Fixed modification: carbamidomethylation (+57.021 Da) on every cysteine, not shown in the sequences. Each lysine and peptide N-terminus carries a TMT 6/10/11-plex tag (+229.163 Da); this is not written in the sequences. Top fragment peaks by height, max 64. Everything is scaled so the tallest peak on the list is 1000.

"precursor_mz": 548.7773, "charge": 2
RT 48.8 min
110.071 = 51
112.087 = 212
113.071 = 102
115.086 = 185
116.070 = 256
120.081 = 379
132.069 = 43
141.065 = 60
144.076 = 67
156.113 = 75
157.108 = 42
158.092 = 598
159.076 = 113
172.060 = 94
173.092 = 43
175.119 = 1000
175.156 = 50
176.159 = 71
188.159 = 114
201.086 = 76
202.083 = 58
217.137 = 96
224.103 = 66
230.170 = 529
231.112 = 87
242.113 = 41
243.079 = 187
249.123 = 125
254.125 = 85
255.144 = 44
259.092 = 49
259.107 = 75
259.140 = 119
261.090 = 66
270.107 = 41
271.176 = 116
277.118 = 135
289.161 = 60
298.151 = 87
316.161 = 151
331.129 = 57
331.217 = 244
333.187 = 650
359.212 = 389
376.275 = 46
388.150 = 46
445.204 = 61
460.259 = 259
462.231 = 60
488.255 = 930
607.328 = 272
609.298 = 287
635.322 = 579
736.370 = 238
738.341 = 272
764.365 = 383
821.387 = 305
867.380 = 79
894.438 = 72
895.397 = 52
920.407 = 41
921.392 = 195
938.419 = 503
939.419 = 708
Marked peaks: Imm-R-NH3 (112.087), Imm-F (120.081), int GT-H2O (141.065), y1-H2O (157.108), y1-NH3 (158.092), int GT (159.076), y1 (175.119), cleaved tag (230.170), int EF-CO (249.123), int EF-H2O (259.107), y2-NH3 (259.140), int EF (277.118), y3-NH3 (316.161), a1 (331.217), y3 (333.187), b1 (359.212), y4-NH3 (445.204), a2 (460.259), y4 (462.231), b2 (488.255), a3 (607.328), y5 (609.298), b3 (635.322), a4 (736.370), y6 (738.341), b4 (764.365), b5 (821.387)
Interpretation: EEFEGTR - near certain, 99%
Calculated mass: 1095.5399 Da; Precursor mass error: +0.1 ppm; Explained intensity: 67%; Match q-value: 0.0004; Protein match: Nesprin-2 (SYNE2, Q8WXH0); Protein positions: 6248-6254; Order not shown by the fragments: none

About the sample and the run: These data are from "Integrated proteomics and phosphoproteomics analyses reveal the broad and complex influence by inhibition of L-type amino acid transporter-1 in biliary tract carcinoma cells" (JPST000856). Sample origin: Homo sapiens. Digestion protease: trypsin. Source instrument: Q Exactive.